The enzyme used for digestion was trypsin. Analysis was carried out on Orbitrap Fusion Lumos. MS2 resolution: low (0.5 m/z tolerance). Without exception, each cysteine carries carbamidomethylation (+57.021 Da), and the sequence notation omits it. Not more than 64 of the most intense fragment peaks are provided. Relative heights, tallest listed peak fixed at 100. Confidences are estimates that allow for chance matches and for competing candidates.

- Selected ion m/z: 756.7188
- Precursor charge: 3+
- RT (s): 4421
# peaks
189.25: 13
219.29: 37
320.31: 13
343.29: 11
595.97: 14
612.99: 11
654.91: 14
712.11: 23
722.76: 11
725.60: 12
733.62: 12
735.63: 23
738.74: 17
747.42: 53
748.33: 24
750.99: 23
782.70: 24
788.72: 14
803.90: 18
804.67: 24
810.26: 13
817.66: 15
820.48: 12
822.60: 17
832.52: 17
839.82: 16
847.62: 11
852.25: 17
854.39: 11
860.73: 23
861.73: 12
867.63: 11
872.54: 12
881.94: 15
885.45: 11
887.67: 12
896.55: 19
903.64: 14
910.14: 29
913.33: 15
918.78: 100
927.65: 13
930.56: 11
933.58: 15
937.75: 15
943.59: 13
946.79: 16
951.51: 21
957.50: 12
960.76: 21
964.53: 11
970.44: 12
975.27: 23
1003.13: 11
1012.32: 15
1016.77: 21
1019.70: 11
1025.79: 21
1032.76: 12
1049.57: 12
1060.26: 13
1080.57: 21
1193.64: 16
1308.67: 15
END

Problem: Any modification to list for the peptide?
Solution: No modifications to list.

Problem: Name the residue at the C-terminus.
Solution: Leucine or isoleucine, symbol L/I.

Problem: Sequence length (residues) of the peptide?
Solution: The peptide is 20 residues long.

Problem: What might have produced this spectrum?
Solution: MKYKAISEELDNALNDITSL
Certainty: very strong, 99%
Lower-ranked matches: n/a

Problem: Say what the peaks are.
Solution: y2 = 219.29, y3 = 320.31, y9 = 960.76, b6 = 735.63, b7 = 822.60, b8 = 951.51, b9 = 1080.57, b10 = 1193.64, b11 = 1308.67, b11^2 = 654.91, b12^2 = 712.11, b13^2 = 747.42, b14^2 = 803.90, b16^2 = 918.78, b16^3 = 612.99, b17^2 = 975.27, b18^2 = 1025.79, y9-17 = 943.59, b8-18 = 933.58, b15-18^2 = 852.25, b18-18^2 = 1016.77, b19-18^2 or y19-18^2 = 1060.26, precursor-18^3 = 750.99

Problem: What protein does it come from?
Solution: Tropomyosin beta chain isoform X4 (TPM2, A0ABM5FUX8), residues 265 to 284.

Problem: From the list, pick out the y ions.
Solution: y2, y3 and y9.

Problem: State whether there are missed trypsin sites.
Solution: Missed after K2 and K4; count 2.

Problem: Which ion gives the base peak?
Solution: You are looking at b16^2 at m/z 918.78, which corresponds to the first 16 residues (MKYKAISEELDNALND), charge 2+.